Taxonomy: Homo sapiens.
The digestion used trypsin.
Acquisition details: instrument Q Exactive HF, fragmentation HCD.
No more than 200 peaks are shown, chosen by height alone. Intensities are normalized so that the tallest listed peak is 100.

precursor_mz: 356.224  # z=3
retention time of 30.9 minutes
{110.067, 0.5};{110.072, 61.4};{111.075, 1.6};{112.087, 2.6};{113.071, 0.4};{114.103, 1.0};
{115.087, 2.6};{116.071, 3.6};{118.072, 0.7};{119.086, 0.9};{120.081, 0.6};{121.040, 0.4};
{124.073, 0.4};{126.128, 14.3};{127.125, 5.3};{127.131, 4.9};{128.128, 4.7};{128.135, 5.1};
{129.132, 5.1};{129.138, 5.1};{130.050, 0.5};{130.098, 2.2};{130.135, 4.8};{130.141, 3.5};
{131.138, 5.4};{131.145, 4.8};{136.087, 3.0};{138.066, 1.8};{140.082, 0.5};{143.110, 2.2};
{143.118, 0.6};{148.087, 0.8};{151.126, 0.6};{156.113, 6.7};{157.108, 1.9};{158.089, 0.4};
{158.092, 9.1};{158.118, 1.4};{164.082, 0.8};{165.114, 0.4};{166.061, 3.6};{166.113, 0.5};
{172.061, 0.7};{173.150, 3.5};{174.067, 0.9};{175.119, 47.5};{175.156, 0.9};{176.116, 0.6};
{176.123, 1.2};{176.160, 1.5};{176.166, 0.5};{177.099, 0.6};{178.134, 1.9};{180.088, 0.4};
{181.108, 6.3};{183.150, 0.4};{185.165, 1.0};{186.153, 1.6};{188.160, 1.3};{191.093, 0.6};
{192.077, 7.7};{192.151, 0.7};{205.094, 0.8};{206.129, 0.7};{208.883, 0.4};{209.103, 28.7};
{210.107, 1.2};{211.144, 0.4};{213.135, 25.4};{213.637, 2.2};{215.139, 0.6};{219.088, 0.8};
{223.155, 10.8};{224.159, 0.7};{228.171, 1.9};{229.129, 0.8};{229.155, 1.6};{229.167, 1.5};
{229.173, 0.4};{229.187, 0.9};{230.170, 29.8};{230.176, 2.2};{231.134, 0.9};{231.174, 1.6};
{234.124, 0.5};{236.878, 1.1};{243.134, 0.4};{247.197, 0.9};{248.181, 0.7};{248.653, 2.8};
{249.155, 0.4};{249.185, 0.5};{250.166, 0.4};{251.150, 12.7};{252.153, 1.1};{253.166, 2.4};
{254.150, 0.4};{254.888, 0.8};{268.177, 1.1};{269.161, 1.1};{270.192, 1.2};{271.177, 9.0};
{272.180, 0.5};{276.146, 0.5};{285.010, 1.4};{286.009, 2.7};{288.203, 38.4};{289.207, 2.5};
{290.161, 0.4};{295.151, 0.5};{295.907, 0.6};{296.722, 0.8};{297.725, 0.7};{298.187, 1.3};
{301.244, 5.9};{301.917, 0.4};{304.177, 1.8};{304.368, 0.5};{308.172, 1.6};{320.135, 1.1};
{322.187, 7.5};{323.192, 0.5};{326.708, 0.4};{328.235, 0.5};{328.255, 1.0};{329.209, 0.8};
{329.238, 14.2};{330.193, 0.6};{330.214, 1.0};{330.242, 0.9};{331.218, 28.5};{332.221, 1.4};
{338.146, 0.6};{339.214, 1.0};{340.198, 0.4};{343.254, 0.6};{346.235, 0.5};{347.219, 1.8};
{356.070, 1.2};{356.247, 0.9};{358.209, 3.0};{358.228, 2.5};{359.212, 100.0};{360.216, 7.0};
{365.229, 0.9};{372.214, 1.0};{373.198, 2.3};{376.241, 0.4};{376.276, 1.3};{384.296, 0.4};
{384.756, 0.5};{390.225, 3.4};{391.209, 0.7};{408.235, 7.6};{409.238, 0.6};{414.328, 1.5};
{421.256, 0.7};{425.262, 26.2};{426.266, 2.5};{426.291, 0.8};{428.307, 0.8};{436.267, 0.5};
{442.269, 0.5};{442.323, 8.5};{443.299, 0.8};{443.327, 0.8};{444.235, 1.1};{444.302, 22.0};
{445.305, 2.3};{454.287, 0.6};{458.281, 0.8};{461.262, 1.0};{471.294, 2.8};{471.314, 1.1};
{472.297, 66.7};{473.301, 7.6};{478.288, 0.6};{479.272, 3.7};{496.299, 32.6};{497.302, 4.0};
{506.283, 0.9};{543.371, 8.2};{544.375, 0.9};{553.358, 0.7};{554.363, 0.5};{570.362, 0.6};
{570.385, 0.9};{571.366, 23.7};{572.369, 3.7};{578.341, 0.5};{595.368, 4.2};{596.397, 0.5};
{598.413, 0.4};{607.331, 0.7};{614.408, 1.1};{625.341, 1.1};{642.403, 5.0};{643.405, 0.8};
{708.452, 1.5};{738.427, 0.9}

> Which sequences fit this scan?
[TMT6plex]-ELVAHLR
Est. probability: 0.99
Close rivals: -

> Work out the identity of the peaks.
imm(H) at 110.072, imm(H) isotope at 111.075, imm(R-NH3) at 112.087, reporter at 126.128, reporter at 127.125, reporter at 127.131, reporter at 128.128, reporter at 128.135, reporter at 129.132, reporter at 129.138, reporter at 130.135, reporter at 130.141, reporter at 131.138, reporter at 131.145, y1-H2O at 157.108, y1-NH3 at 158.092, y1 at 175.119, y1 isotope at 176.123, int. AH-CO at 181.108, int. AH at 209.103, int. AH isotope at 210.107, y3(2+) at 213.135, y3(2+) isotope at 213.637, int. HL-CO at 223.155, int. HL-CO isotope at 224.159, intact tag at 230.170, intact tag isotope at 231.174, y4(2+) at 248.653, y4(2+) isotope at 249.155, int. HL at 251.150, int. HL isotope at 252.153, y2-H2O at 270.192, y2-NH3 at 271.177, y2-NH3 isotope at 272.180, y2 at 288.203, y2 isotope at 289.207, y5(2+) at 298.187, int. VAH at 308.172, int. AHL at 322.187, int. AHL isotope at 323.192, a1 at 331.218, a1 isotope at 332.221, b1 at 359.212, b1 isotope at 360.216, y3-NH3 at 408.235, y3-NH3 isotope at 409.238, int. LVAH at 421.256, y3 at 425.262, y3 isotope at 426.266, a2 at 444.302, a2 isotope at 445.305, b2-H2O at 454.287, b2 at 472.297, b2 isotope at 473.301, y4-H2O at 478.288, y4-NH3 at 479.272, y4 at 496.299, y4 isotope at 497.302, a3 at 543.371, a3 isotope at 544.375, b3-H2O at 553.358, b3-H2O isotope at 554.363, b3 at 571.366, b3 isotope at 572.369, y5-NH3 at 578.341, y5 at 595.368, a4 at 614.408, b4 at 642.403, b4 isotope at 643.405, y6 at 708.452

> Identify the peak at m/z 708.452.
The ion at m/z 708.452 is y6, corresponding to the last 6 residues (LVAHLR), charge 1+.

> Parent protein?
Gamma-tubulin complex component 2 (TUBGCP2, Q9BSJ2), residues 508 to 514.

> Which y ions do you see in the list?
y1, y2, y3, y4, y5 and y6.